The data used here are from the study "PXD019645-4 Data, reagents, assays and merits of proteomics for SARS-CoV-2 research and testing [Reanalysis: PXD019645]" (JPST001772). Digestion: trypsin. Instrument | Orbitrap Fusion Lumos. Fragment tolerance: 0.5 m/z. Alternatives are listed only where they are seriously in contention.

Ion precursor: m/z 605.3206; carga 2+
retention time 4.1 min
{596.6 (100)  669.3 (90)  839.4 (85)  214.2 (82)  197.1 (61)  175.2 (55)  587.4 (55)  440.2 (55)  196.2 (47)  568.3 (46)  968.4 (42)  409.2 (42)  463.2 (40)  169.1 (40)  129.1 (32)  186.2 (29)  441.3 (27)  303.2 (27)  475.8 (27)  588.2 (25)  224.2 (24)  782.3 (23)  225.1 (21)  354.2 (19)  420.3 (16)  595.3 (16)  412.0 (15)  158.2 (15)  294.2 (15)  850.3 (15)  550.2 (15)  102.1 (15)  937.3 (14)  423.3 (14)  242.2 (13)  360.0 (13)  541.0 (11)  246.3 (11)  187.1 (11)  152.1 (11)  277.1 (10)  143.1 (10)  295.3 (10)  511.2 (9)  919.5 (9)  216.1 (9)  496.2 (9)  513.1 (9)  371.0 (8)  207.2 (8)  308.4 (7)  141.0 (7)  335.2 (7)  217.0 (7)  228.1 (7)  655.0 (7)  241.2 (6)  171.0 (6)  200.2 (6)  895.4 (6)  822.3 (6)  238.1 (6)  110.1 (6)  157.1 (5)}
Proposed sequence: QIEGLTQHQR [99%]
Mods: none; Calculated mass: 1208.6262 Da; Mass error: +0.4 ppm; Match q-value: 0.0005
What each peak is: 175.2 is y1, 303.2 is y2, 440.2 is y3, 568.3 is y4, 669.3 is y5, 335.2 is y5^2, 782.3 is y6, 839.4 is y7, 420.3 is y7^2, 968.4 is y8, 242.2 is b2, 371.0 is b3, 157.1 is y1-H2O, 550.2 is y4-H2O, 822.3 is y7-NH3, 224.2 is b2-H2O, 354.2 is b3-NH3, 214.2 is a2, 596.6 is prec-H2O^2, 110.1 is Imm-H